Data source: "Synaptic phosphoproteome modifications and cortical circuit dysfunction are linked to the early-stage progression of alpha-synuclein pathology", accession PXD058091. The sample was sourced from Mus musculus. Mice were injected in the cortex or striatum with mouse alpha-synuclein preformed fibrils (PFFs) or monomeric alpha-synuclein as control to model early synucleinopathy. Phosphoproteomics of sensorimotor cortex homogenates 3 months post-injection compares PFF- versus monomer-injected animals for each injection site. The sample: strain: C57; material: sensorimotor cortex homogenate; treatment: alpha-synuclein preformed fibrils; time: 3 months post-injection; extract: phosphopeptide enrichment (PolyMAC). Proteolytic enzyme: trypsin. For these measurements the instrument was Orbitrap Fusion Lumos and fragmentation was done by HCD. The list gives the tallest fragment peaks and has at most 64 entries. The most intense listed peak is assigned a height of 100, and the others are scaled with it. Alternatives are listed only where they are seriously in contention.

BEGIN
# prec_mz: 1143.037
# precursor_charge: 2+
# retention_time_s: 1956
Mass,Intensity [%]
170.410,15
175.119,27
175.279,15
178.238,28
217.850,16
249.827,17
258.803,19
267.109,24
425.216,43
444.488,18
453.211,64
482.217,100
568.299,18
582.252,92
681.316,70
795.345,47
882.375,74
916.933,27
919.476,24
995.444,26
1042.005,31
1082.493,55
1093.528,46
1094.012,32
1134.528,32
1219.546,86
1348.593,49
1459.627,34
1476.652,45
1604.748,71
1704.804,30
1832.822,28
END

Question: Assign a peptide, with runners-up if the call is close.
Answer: SDLHEVKQEHSISPTDFC[+57.0215]R 0.99

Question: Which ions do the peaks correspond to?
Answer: 482.217 y3+, 582.252 b5+, 1219.546 y10+, 882.375 y7+, 1604.748 y13+, 681.316 b6+, 453.211 b4+, 1082.493 y9+, 1348.593 y11+, 795.345 y6+, 1476.652 y12+, 425.216 a4+, 1459.627 y12-NH3+, 1134.528 parent-NH3++, 1042.005 y17++, 175.119 y1+, 916.933 y15++, 267.109 int HE